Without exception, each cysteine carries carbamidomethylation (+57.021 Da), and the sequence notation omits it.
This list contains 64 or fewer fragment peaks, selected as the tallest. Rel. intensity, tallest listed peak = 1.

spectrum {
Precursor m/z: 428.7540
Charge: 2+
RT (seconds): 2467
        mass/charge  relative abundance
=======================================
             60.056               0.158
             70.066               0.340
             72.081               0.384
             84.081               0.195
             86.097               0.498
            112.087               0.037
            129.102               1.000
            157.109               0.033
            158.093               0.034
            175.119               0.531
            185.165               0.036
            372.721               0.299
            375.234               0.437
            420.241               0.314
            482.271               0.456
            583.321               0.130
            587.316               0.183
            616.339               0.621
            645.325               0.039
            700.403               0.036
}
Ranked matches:
* RLPDTVR (confidence 99%)
Modifications: none
Molecular formula: C36H65N13O11
Theoretical neutral mass: 855.4926 Da
Precursor error: +0.9 ppm
Bond coverage: 5 of 6
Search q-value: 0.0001
Protein match: Lipoprotein (PP_1325, Q88N87)
Residues: 599-605
Taxon: Pseudomonas putida
Measured neutral mass: 855.493 Da
Interpreted peaks:
m/z 70.066: P immonium
m/z 72.081: V immonium
m/z 86.097: L/I immonium
m/z 112.087: R-NH3 immonium
m/z 157.109: y1-H2O
m/z 158.093: y1-NH3
m/z 175.119: y1
m/z 375.234: y3
m/z 420.241: parent-NH3++
m/z 482.271: b4
m/z 583.321: b5
m/z 587.316: y5
m/z 700.403: y6

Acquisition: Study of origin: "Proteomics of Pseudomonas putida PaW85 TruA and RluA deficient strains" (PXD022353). Organism: Pseudomonas putida KT2440. Recorded for this sample: strain: PaW85 (KT2440 isogenic); material: whole cells; genotype: wild type; medium: M9 glucose + casamino acids; time: mid-log phase. The protease used was trypsin. Instrument: LTQ Orbitrap XL.